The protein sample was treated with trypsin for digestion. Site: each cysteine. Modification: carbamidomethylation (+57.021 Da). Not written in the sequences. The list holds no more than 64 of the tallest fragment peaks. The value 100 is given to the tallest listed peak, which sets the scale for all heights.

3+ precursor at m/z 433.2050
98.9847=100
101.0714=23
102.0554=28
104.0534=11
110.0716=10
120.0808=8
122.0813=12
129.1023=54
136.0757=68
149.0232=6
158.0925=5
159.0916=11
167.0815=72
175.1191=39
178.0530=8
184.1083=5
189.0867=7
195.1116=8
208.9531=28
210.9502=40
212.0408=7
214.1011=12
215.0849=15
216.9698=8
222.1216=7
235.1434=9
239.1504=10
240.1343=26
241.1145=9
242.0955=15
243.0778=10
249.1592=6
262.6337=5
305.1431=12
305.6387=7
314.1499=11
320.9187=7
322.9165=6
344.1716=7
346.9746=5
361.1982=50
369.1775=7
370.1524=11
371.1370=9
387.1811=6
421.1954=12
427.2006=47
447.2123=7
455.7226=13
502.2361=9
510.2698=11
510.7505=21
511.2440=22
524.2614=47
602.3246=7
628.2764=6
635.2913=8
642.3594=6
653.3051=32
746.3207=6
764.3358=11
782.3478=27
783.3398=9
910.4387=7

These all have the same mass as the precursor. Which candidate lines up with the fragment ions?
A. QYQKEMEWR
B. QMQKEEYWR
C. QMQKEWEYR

Choose B, QMQKEEYWR. Per candidate, the matched b and y ions number 2 for A, 8 for B and 5 for C.

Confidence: high, 99%
Assigned peaks: a1+ (101.07); imm. E (102.06); imm. M (104.05); imm. Y (136.08); y1-NH3+ (158.09); imm. W (159.09); y1+ (175.12); b2-H2O+ (242.10); b2-NH3+ (243.08); y3++ (262.63); b5-H2O++ (314.15); y2-NH3+ (344.17); y2+ (361.20); b3-H2O+ (370.15); b3-NH3+ (371.14); p-H2O+++ (427.20); y6-NH3++ (447.21); y6++ (455.72); y7-H2O++ (510.75); y7-NH3++ (511.24); y3+ (524.26); b5-NH3+ (628.28); y4-H2O+ (635.29); y4+ (653.31); y5-H2O+ (764.34); y5+ (782.35); y6+ (910.44)